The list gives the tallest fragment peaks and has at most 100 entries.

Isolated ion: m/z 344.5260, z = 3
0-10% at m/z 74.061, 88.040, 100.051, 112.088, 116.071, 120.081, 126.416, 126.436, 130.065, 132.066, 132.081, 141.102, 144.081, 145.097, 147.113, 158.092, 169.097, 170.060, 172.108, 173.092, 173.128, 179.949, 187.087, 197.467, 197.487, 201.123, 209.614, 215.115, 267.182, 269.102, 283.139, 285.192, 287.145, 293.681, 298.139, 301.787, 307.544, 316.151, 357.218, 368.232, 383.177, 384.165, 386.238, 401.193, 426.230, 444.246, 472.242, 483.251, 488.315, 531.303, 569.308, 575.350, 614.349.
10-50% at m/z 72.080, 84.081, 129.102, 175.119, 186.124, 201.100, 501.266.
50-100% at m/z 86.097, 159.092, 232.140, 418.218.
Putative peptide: GKVTDLWGR (confidence 0.99)
Modifications: none
Elemental formula: C46H74N14O13
Monoisotopic mass: 1030.5560 Da
Explained intensity: 82%
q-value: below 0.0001
Stretches of unproven order: G1-K2
Ions assigned: V immonium 72.080; T immonium 74.061; K-NH3 immonium 84.081; L/I immonium 86.097; D immonium 88.040; R-NH3 immonium 112.088; y1-NH3 158.092; W immonium 159.092; b2-NH3 169.097; int VT-CO 173.128; y1 175.119; b2 186.124; y3-NH3(2+) 201.100; int VT 201.123; y3(2+) 209.614; y2-NH3 215.115; y2 232.140; b3-H2O 267.182; b3 285.192; int VTD-H2O 298.139; int VTD 316.151; b4-H2O 368.232; b4 386.238; y3-NH3 401.193; y3 418.218; int KVTD 444.246; b5-H2O 483.251; b5 501.266; y4 531.303; b6 614.349

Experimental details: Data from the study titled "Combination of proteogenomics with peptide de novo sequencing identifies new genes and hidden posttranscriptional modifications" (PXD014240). The sample derives from Sordaria macrospora. Recorded for this sample: strain: R19027 (wild type); genotype: wild type; genome: PRJNA391581; material: mycelium; time: 7 days; medium: BMM liquid medium; method: trypsin digestion, pH 8. Proteins were subjected to digestion with trypsin.